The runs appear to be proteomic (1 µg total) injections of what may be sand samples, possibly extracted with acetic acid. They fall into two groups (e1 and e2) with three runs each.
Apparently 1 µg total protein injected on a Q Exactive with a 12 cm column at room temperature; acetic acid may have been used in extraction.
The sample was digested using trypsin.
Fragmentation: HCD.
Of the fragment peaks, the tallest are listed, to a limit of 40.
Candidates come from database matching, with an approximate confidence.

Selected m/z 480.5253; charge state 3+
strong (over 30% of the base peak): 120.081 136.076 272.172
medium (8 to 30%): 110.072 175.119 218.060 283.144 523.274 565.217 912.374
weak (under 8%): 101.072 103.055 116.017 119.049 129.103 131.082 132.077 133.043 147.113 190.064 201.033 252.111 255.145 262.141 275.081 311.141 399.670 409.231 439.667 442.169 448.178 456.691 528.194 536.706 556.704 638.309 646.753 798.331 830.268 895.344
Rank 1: FYGC[Carbamidomethyl]NC[Carbamidomethyl]DNHPR, secure
Modifications: carbamidomethylation on C4 and carbamidomethylation on C6; Calculated monoisotopic mass: 1438.5507 Da; Mass error: +2.4 ppm; Matched intensity: 90%; Measured neutral mass: 1438.554 Da
Marked peaks:
- 175.119: y1+
- 272.172: y2+
- 409.231: y3+
- 523.274: y4+
- 262.141: y4++
- 798.331: y6+
- 399.670: y6++
- 912.374: y7+
- 456.691: y7++
- 536.706: y8++
- 565.217: y9++
- 646.753: y10++
- 311.141: b2+
- 528.194: b4+
- 255.145: y2-NH3+
- 895.344: y7-NH3+
- 448.178: y7-NH3++
- 556.704: y9-NH3++
- 283.144: a2+
- 190.064: internal GC[Carbamidomethyl]-CO
- 218.060: internal GC[Carbamidomethyl]
- 252.111: internal NH
- 275.081: internal C[Carbamidomethyl]N
- 110.072: imm. H
- 120.081: imm. F
- 133.043: imm. C(cam)
- 136.076: imm. Y